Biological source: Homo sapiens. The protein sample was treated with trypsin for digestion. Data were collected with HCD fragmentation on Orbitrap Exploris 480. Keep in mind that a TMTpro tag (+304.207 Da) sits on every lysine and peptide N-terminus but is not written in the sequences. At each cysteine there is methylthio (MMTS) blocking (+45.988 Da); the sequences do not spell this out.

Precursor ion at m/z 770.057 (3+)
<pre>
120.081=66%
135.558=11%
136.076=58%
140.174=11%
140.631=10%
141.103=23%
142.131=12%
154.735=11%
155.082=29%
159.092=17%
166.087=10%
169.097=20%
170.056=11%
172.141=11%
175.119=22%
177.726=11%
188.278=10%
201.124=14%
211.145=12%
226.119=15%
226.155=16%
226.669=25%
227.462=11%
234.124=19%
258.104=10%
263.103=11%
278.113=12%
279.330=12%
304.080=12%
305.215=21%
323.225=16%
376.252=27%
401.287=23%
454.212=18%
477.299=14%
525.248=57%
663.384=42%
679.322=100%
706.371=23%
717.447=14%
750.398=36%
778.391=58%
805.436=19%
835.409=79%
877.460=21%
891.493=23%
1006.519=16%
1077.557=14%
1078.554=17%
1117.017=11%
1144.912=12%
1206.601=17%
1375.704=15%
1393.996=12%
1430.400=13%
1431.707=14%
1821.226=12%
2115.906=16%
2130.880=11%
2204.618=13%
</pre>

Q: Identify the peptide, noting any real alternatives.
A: {"CAPGVVGPAEADIDFDIIR": "high, 99%"}

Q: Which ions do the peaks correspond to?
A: y(1) = 175.119, y(3) = 401.287, y(5) = 663.384, y(7) = 891.493, y(8) = 1006.519, y(9) = 1077.557, y(10) = 1206.601, y(13) = 1431.707, b(1) = 454.212, b(2) = 525.248, b(4) = 679.322, b(5) = 778.391, b(6) = 877.460, a(5) = 750.398, int AP-CO = 141.103, int PG = 155.082, int AP = 169.097, int APG = 226.119, int DF = 263.103, immonium F = 120.081, whole tag = 305.215, y(9) iso1 = 1078.554

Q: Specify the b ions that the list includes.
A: b1, b2, b4, b5 and b6.

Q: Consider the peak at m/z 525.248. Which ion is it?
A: m/z 525.248: b(2), the first 2 residues (CA), charge 1+.

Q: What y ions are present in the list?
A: y1, y3, y5, y7, y8, y9, y10 and y13.

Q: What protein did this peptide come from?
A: Filamin-A (FLNA, P21333), residues 810 to 828.